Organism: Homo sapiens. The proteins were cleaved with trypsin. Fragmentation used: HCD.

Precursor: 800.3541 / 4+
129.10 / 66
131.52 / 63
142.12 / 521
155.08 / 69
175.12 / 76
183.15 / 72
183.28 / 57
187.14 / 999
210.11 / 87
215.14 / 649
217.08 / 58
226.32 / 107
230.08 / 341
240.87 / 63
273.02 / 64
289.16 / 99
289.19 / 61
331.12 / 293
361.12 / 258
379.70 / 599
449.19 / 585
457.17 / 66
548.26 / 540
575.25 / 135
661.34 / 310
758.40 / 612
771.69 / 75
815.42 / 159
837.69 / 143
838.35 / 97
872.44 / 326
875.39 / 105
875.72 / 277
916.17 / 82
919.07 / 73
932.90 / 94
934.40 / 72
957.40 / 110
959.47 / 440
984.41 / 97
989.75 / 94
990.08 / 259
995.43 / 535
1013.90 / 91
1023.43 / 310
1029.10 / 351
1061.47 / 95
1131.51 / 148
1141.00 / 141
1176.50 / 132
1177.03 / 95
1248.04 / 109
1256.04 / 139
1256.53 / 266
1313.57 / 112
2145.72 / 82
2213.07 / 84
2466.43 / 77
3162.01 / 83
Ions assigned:
187.14: a2
215.14: b2
758.40: y6
379.70: y6^2+
449.19: y3
548.26: y4
995.43: y28^3+
959.47: y9
1029.10: y29^3+
230.08: int. DN
872.44: y8
661.34: y5
331.12: int. TDN
875.72: y25^3+ M+1
361.12: int. DNM
815.42: y7
1131.51: y11
837.69: y24^3+
1256.04: y24^2+
575.25: b5
875.39: y25^3+
289.16: y2
1061.47: y20^2+
932.90: y18^2+
175.12: y1
919.07: y26^3+
155.08: int. GP
217.08: int. TD
Putative peptide: ITDNMLC[+57.0215]AGTKEGGKDSC[+57.0215]EGDSGGPLVC[+57.0215]NR
Estimated confidence: near certain
Next best: none
Molecular formula: C125H208N40O50S4; Mass error: +0.8 ppm; Cleavages seen: 17 of 29; Neutral mass: 3197.387 Da; Order not shown by the fragments: D3-N4, C7-T10, K11-E12, G13-E19, G20-D21